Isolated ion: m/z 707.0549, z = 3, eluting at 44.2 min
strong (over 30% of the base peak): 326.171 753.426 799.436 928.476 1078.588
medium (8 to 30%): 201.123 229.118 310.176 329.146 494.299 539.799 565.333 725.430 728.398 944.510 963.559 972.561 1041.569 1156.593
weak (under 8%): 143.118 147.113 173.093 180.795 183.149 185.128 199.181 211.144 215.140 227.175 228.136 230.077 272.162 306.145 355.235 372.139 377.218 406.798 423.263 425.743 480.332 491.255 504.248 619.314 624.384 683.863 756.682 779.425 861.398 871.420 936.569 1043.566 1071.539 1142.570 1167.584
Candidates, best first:
1. RPIISGEPLDIEAYAALYK (0.99)
Elemental formula: C98H155N23O29 | Theoretical neutral mass: 2118.1361 Da | Bond coverage: 14 of 18 | From protein: COP9 signalosome complex subunit 1 (CSN1, P45432) | Position in protein: 26-44 | Species: Arabidopsis thaliana | Precursor neutral mass: 2118.143 Da
Marked peaks:
- 147.113: y1
- 183.149: int. PI-CO
- 185.128: int. AL
- 199.181: int. II-CO
- 201.123: int. IS
- 211.144: int. PI
- 227.175: int. II
- 229.118: int. LD
- 306.145: int. AYA
- 310.176: y2
- 326.171: int. PLD
- 377.218: b7 2+
- 423.263: y3
- 425.743: b8 2+
- 480.332: b4
- 494.299: y4
- 539.799: b10 2+
- 565.333: y5
- 624.384: b6
- 683.863: y12 2+
- 725.430: a7
- 728.398: y6
- 753.426: b7
- 799.436: y7
- 928.476: y8
- 963.559: b9
- 1041.569: y9
- 1078.588: b10
- 1156.593: y10

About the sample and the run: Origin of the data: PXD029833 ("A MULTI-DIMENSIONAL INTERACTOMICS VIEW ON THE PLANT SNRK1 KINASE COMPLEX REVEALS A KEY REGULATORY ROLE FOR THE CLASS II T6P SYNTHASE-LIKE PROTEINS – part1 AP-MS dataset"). Species of origin: Arabidopsis thaliana. The digesting enzyme was trypsin.